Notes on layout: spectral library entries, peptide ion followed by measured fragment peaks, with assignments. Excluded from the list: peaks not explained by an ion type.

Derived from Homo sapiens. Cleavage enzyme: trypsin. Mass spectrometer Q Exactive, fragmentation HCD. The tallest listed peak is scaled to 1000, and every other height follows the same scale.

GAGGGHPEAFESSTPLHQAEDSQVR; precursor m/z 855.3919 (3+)
409.192:777(a6) 419.181:192(b6-H2O) 437.188:899(b6) 489.277:793(y4) 534.235:263(b7)
535.252:750(y9 2+) 640.320:374(y11 2+) 733.345:403(y6) 734.326:250(b9) 804.382:895(y7)
881.381:289(b10) 915.411:333(y8-NH3) 915.934:182(y16 2+) 932.443:1000(y8) 1010.437:191(b11)
1064.504:532(y19 2+) 1069.497:595(y9) 1218.579:285(y23 2+) 1279.628:904(y11) 1285.520:255(b14)
Confidence: firm

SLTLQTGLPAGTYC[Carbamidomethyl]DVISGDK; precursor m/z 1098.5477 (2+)
173.128:146(a2) 187.143:69(internal LT-CO) 201.123:201(b2) 215.138:93(internal LT) 230.113:64(internal QT)
242.149:54(internal LQ) 284.159:250(b3-H2O) 302.170:181(b3) 343.196:78(internal TLQ) 369.211:97(internal TGLP)
406.191:198(y4) 519.276:114(y5) 618.343:116(y6) 683.375:85(b7-H2O) 733.365:62(y7)
796.453:66(b8-H2O) 893.401:97(y8) 1056.461:67(y9) 1214.534:155(y11) 1364.616:92(y13-H2O)
1382.620:1000(y13) 1495.717:49(y14) 1552.713:156(y15) 1653.776:124(y16) 1764.805:49(y17-NH3)
1765.816:58(y17-NH3 13C)
Confidence: firm

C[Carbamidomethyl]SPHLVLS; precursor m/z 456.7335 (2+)
70.066:209(imm(P)) 72.081:387(imm(V)) 86.097:1000(imm(L/I)) 106.050:137(y1) 110.071:152(imm(H))
133.042:50(a1) 185.164:369(internal LV-CO) 201.123:83(y2-H2O) 207.124:41(internal PH-CO) 213.159:182(internal LV)
219.134:96(y2) 220.075:66(a2) 235.119:132(internal PH) 248.070:31(b2) 251.150:84(internal HL)
298.135:154(b5 2+) 348.203:36(internal PHL) 435.236:29(internal SPHL) 447.270:33(internal PHLV) 454.184:38(a4)
482.181:246(b4) 595.264:256(b5) 666.334:40(a6) 694.331:106(b6)
Confidence: good